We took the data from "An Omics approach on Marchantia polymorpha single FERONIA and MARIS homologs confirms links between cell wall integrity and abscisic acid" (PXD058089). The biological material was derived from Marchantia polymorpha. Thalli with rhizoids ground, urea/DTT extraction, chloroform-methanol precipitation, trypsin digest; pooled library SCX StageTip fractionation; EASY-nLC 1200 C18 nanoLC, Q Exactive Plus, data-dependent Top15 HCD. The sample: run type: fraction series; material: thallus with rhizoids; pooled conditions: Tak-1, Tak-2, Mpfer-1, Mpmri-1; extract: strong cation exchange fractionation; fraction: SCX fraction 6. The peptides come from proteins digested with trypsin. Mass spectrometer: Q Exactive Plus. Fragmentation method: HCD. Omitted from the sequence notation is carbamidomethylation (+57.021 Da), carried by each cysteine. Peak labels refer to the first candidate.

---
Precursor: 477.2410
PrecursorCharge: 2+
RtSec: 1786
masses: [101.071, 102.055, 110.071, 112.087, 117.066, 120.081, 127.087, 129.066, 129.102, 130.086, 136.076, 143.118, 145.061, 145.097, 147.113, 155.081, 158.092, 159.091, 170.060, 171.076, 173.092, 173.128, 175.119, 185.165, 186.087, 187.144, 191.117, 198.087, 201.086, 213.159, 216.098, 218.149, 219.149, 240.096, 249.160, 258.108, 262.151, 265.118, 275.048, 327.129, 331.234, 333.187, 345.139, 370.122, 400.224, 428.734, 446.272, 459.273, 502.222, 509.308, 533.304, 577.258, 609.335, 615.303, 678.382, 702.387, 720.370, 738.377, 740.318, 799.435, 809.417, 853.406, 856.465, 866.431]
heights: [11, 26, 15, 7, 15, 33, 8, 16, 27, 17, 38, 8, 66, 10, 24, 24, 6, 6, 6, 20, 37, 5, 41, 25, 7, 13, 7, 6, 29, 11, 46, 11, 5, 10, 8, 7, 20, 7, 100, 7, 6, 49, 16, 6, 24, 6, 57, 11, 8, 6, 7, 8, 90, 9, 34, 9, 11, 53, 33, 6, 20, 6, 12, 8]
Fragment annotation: 609.335 = y5; 145.061 = b2; 446.272 = y4; 738.377 = y6; 333.187 = y3; 216.098 = b3; 175.119 = y1; 136.076 = imm(Y); 173.092 = internal-AE-CO; 201.086 = internal-AE; 102.055 = imm(E); 809.417 = y7; 262.151 = y2; 345.139 = b4; 129.066 = internal-GA; 117.066 = a2; 101.071 = internal-GA-CO; 720.370 = y6-H2O; 240.096 = internal-GAE-H2O; 866.431 = y8; 327.129 = b4-H2O; 258.108 = internal-GAE; 112.087 = imm(R-NH3); 198.087 = b3-H2O; 158.092 = y1-NH3
Possible peptides:
#1 SGAEYLASR, probability 0.90
Mods: none; Precursor mass error: +6.3 ppm; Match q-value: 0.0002